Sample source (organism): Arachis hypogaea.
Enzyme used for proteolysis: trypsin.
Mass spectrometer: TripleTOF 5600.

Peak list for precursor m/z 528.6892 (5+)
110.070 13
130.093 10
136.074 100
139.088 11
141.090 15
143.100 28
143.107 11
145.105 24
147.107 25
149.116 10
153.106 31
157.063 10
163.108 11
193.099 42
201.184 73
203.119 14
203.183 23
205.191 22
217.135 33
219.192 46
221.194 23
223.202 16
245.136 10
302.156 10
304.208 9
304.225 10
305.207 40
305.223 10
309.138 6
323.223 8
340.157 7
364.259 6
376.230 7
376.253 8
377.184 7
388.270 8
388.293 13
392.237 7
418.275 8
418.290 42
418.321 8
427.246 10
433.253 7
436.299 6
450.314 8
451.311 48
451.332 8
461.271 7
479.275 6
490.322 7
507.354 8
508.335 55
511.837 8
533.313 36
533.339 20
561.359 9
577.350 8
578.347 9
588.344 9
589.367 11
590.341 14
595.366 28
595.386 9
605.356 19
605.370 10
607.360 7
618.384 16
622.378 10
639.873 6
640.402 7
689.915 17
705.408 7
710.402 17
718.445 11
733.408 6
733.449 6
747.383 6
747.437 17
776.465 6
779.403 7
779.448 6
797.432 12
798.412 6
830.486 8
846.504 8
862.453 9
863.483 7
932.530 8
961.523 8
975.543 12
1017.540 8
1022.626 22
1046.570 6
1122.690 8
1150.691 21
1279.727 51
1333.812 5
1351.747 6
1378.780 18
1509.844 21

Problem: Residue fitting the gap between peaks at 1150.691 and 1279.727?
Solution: Difference 129.036, in line with glutamate (E) (residue mass 129.043).

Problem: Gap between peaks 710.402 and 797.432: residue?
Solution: Peak-to-peak difference 87.030; matches serine (S), residue mass 87.032.

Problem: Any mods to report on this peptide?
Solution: Yes, this peptide has an iTRAQ 8-plex tag on the N-terminus, an iTRAQ 8-plex tag on K4 and an iTRAQ 8-plex tag on K16.

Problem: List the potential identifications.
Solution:
* [iTRAQ8plex]-IDGK[iTRAQ8plex]QEVMIGYSDSGK[iTRAQ8plex] | 0.99

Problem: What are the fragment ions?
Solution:
136.07 Imm-Y
302.16 int. MIG
305.21 cleaved tag
418.29 b1
451.31 y1
490.32 y2-H2O
508.34 y2
511.84 b4++
533.31 b2
577.35 y3-H2O
578.35 y3-NH3
590.34 b3
595.37 y3
605.36 int. DGK[iTRAQ8plex]
618.38 int. GK[iTRAQ8plex]Q
640.40 b6++
689.92 b7++
710.40 y4
733.41 int. DGK[iTRAQ8plex]Q
779.40 y5-H2O
797.43 y5
1017.54 y7
1022.63 b4
1122.69 a5
1150.69 b5
1279.73 b6
1378.78 b7
1509.84 b8